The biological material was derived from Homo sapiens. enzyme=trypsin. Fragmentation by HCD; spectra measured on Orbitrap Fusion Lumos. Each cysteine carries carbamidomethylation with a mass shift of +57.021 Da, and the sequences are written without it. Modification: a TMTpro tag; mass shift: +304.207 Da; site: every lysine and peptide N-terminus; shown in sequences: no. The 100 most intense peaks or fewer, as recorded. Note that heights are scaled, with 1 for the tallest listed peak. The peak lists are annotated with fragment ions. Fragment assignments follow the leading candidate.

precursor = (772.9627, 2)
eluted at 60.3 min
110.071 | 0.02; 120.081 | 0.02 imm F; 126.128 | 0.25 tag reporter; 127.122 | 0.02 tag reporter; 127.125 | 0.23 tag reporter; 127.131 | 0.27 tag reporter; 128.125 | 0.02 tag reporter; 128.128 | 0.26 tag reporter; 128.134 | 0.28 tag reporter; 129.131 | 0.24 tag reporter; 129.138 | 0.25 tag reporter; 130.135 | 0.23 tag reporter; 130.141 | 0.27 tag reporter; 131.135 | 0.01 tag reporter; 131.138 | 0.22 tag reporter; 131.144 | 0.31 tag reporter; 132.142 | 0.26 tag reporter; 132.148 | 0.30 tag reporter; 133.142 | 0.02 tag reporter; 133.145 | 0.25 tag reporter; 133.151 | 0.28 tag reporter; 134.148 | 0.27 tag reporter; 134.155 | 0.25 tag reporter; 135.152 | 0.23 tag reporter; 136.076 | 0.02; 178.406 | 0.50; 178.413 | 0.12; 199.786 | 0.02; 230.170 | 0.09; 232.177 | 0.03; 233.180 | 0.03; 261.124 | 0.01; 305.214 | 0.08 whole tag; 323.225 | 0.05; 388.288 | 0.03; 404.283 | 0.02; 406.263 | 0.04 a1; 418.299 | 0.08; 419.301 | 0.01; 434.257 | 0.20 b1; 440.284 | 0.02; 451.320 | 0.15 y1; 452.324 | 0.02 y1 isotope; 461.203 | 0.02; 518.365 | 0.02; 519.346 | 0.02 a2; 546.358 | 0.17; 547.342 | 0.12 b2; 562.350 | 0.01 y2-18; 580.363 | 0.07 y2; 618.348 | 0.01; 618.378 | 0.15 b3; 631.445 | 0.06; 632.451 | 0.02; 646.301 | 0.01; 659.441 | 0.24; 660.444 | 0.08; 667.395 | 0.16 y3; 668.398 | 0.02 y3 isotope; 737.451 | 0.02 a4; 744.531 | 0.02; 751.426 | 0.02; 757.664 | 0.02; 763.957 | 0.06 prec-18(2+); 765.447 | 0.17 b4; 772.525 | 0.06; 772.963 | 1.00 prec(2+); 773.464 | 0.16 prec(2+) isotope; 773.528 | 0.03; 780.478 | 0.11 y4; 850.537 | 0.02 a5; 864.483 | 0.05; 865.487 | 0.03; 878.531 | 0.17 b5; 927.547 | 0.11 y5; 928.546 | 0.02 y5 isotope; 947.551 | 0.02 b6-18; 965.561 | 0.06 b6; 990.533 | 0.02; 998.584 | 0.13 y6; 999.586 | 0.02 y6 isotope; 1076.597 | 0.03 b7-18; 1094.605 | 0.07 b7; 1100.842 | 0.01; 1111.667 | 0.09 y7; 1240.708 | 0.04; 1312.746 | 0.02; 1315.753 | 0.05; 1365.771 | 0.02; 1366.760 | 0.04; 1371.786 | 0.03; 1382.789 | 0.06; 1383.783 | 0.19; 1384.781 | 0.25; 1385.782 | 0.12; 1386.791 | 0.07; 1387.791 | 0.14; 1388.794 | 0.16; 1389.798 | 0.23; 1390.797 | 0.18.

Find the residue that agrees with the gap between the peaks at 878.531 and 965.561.
The match is serine (S): gap 87.030, residue mass 87.032.

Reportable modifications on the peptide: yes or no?
Negative.

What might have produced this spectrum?
EIAFLSEK (0.99)

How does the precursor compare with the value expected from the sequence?
Error in ppm: +0.1 (calculated m/z 772.9626).

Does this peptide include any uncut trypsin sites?
No site was missed.

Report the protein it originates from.
Inhibitor of nuclear factor kappa-B kinase-interacting protein (IKBIP, Q70UQ0), residues 318 to 325.